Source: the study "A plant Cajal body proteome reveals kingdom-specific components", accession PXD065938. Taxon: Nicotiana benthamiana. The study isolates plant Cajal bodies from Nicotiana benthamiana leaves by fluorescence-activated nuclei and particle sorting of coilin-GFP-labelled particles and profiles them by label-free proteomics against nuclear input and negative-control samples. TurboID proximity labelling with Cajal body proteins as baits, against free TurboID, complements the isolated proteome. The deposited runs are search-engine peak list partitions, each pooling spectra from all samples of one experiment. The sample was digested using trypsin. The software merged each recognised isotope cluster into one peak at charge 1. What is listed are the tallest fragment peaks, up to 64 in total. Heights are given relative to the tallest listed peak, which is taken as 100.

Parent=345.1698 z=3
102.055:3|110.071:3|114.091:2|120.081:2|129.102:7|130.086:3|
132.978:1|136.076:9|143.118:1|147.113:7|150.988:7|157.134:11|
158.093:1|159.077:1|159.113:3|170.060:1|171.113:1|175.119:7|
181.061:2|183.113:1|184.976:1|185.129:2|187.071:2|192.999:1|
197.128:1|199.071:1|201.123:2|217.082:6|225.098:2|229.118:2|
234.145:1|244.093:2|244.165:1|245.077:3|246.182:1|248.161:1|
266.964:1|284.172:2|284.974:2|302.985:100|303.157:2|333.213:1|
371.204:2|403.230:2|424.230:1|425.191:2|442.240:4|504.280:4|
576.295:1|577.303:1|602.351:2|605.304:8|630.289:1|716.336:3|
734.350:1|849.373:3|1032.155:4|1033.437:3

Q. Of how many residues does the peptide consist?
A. It has 9 residues.

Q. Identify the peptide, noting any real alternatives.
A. ALDEYASHK
Confidence: near certain, 99%
Competing matches: -

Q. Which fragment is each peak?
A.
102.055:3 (immonium E)|110.071:3 (immonium H)|114.091:2 (unknown)|120.081:2 (unknown)|129.102:7 (y1-H2O+)|130.086:3 (y1-NH3+)|
132.978:1 (unknown)|136.076:9 (immonium Y)|143.118:1 (unknown)|147.113:7 (y1+)|150.988:7 (unknown)|157.134:11 (a2+)|
158.093:1 (unknown)|159.077:1 (unknown)|159.113:3 (unknown)|170.060:1 (unknown)|171.113:1 (unknown)|175.119:7 (unknown)|
181.061:2 (unknown)|183.113:1 (unknown)|184.976:1 (unknown)|185.129:2 (b2+)|187.071:2 (unknown)|192.999:1 (unknown)|
197.128:1 (unknown)|199.071:1 (unknown)|201.123:2 (unknown)|217.082:6 (unknown)|225.098:2 (unknown)|229.118:2 (unknown)|
234.145:1 (unknown)|244.093:2 (unknown)|244.165:1 (unknown)|245.077:3 (unknown)|246.182:1 (unknown)|248.161:1 (unknown)|
266.964:1 (unknown)|284.172:2 (y2+)|284.974:2 (unknown)|302.985:100 (unknown)|303.157:2 (y5++)|333.213:1 (unknown)|
371.204:2 (y3+)|403.230:2 (unknown)|424.230:1 (y4-H2O+)|425.191:2 (y7++)|442.240:4 (y4+)|504.280:4 (unknown)|
576.295:1 (unknown)|577.303:1 (unknown)|602.351:2 (unknown)|605.304:8 (y5+)|630.289:1 (unknown)|716.336:3 (y6-H2O+)|
734.350:1 (y6+)|849.373:3 (y7+)|1032.155:4 (unknown)|1033.437:3 (unknown)